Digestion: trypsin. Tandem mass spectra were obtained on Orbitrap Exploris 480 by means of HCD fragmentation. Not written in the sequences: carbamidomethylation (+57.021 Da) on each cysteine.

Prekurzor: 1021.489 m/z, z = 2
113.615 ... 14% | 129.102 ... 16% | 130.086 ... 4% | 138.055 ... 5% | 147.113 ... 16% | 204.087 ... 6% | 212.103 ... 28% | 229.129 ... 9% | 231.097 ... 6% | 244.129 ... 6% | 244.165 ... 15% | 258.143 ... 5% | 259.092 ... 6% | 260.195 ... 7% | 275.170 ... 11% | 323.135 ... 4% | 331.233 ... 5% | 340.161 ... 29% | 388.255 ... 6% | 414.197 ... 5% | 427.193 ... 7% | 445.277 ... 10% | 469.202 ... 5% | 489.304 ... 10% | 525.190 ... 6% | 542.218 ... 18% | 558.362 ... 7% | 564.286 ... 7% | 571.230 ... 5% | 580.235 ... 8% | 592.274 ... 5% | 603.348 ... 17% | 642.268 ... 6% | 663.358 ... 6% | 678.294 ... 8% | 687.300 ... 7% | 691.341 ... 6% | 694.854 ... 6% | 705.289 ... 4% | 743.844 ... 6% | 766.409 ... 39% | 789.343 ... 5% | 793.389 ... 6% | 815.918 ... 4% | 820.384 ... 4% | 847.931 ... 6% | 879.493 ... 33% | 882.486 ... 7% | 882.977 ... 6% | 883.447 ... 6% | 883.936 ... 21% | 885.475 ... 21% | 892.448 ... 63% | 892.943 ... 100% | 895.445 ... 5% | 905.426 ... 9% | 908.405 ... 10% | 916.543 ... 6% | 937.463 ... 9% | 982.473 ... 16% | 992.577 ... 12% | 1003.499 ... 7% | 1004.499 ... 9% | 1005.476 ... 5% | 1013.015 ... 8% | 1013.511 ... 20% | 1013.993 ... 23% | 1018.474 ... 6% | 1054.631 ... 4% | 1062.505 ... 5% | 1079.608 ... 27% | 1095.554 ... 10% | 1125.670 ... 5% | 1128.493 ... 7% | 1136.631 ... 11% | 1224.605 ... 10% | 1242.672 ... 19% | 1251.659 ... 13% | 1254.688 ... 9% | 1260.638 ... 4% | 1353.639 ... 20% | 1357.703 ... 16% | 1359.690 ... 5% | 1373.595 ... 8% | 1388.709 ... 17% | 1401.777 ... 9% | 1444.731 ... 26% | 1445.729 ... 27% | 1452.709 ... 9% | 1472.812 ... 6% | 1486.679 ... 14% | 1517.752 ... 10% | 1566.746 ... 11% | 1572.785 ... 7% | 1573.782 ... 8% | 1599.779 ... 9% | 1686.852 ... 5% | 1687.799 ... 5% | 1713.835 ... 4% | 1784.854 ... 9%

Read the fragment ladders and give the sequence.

The neutral mass of the precursor (m/z 1021.489, 2+) is 2040.963 Da.

From a start of water plus a proton (19.018), the y ions read from the C-terminal end:
y1 147.113: +128.095 = K
y2 275.170: +128.057 = Q
y3 388.255: +113.085 = L/I
y4 489.304: +101.049 = T
y5 603.348: +114.044 = N
y6 766.409: +163.061 = Y
y7 879.493: +113.084 = L/I
y8 992.577: +113.084 = L/I
y9 1079.608: +87.031 = S
y10 1242.672: +163.064 = Y
y11 1357.703: +115.031 = D
y12 1444.731: +87.028 = S
y13 1572.785: +128.054 = Q
From the final y ion to the full peptide (MH+): 469.19 = a stretch of undetermined residues

That gives [469.19 Da]QSDYSLLYNTLQK; these steps do not settle the rest. Read L as L or I.

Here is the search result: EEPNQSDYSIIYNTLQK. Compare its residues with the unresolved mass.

EEPN weighs 469.181, for the gap of 469.19.
The peptide's calculated mass is 2040.964 Da.

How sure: 99%
Peak annotations: y15 2+ 13C = 892.943, y15 2+ = 892.448, y6 = 766.409, y7 = 879.493, int. PNQ = 340.161, y9 = 1079.608, y12 13C = 1445.729, y12 = 1444.731, y15-NH3 2+ = 883.936, y10 = 1242.672, int. PNQSD = 542.218, y5 = 603.348, y1 = 147.113, y11 = 1357.703, y1-H2O = 129.102, y8 = 992.577, y2 = 275.170, y4 = 489.304, b5-H2O = 580.235, y13 13C = 1573.782, y13 = 1572.785, int. PNQS = 427.193, b2 = 259.092, y3 = 388.255, y15-H2O 2+ = 883.447, a2 = 231.097, y2-NH3 = 258.143, int. EPNQ = 469.202, y1-NH3 = 130.086